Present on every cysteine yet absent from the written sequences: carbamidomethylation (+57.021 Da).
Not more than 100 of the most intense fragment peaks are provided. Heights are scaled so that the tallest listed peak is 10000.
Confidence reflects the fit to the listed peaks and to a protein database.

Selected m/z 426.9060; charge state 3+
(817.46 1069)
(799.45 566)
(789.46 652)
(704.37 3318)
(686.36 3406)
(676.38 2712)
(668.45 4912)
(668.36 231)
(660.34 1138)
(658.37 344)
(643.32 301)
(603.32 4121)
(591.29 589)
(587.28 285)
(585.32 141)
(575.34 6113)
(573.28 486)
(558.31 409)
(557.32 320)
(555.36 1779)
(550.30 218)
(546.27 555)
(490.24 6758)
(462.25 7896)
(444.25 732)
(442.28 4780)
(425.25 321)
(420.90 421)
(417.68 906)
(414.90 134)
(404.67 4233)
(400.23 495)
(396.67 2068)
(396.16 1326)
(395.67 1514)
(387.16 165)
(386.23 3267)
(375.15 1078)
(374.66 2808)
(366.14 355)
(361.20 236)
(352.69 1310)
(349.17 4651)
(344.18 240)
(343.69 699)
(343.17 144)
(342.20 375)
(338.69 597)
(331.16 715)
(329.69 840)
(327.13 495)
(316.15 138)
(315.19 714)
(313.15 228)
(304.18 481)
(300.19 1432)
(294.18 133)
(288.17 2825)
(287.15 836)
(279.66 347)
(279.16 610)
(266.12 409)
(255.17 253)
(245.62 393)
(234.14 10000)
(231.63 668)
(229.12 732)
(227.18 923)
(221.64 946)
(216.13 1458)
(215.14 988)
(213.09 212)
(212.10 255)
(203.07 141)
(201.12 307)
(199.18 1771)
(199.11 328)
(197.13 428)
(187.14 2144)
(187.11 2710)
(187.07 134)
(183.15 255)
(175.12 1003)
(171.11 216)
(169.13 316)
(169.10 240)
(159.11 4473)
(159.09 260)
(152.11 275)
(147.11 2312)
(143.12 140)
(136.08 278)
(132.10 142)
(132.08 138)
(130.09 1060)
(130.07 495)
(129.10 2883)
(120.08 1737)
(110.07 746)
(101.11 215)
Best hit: FRGELTLLDSK
Certainty: 0.99
Modified residues: none
Error: -1.4 ppm
Share of listed intensity explained: 65%
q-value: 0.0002
Observed mass: 1277.696 Da
Residues whose order the peaks leave open: F1-R2
Fragment assignments: y2 234.14 | y4 462.25 | b4 490.24 | y5 575.34 | y3 349.17 | b5 603.32 | b6-H2O 686.36 | b6 704.37 | y7-H2O²⁺ 386.23 | y1-H2O 129.10 | y5²⁺ 288.17 | y6 676.38 | y1 147.11 | LT-CO internal 187.14 | LL-CO internal 199.18 | imm(F) 120.08 | y2-H2O 216.13 | b6²⁺ 352.69 | b7 817.46 | y1-NH3 130.09 | LT internal 215.14 | LL internal 227.18 | y6-H2O²⁺ 329.69 | b2-NH3 287.15 | LD internal 229.12 | y4-H2O 444.25 | y3-H2O 331.16 | b6-H2O²⁺ 343.69 | y4²⁺ 231.63 | a7 789.46 | y5-H2O²⁺ 279.16 | y6²⁺ 338.69 | b7-H2O 799.45 | b7-H2O²⁺ 400.23 | b2 304.18 | LT-H2O internal 197.13 | p-H2O³⁺ 420.90 | y5-NH3 558.31 | b4²⁺ 245.62 | LLD internal 342.20 | y5-NH3²⁺ 279.66 | y6-H2O 658.37 | y10-H2O²⁺ 557.32 | LD-CO internal 201.12 | b6-NH3²⁺ 344.18 | b3 361.20 | imm(K) 101.11 | RGE internal 343.17 | DS internal 203.07 | b5-H2O 585.32 | LDS internal 316.15 | GE internal 187.07

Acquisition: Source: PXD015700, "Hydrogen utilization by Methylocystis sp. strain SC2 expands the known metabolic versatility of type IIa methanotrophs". The sample analysed here came from Methylocystis hydrogenophila. Sample details: strain: SC2; material: cells. The digestion used trypsin. Spectrometer: Q Exactive.